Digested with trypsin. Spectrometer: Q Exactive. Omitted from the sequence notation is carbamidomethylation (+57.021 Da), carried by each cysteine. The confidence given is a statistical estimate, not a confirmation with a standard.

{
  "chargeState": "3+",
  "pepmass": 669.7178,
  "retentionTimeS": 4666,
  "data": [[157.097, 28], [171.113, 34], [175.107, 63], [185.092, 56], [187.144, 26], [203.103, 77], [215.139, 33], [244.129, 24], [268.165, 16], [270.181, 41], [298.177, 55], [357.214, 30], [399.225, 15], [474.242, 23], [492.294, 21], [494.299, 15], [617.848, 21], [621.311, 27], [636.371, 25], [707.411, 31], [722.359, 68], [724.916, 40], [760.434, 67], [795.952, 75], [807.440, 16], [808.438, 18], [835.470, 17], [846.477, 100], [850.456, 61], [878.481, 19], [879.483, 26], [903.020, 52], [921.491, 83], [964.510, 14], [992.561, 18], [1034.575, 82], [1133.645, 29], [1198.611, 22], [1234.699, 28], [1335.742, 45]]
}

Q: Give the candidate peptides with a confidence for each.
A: TTLTAAITTVLAKTFGGNAR - probable

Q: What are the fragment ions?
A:
- 474.242: y5
- 621.311: y6
- 722.359: y7
- 850.456: y8
- 921.491: y9
- 1034.575: y10
- 1133.645: y11
- 1234.699: y12
- 617.848: y12++
- 1335.742: y13
- 724.916: y14++
- 760.434: y15++
- 846.477: y17++
- 903.020: y18++
- 203.103: b2
- 795.952: b16++
- 185.092: b2-H2O
- 298.177: b3-H2O
- 399.225: b4-H2O
- 175.107: a2
- 187.144: int. TL-CO
- 215.139: int. TL
- 244.129: int. TAA
- 357.214: int. LTAA
Further peaks fit a co-eluting peptide: VAVLPDTISFEQAAASFLK, 3+, precursor 669.70. Ions: b2 171.113, b3 270.181, y4 494.299, y6 636.371, y7 707.411, y8 835.470, y9 964.510, y11 1198.611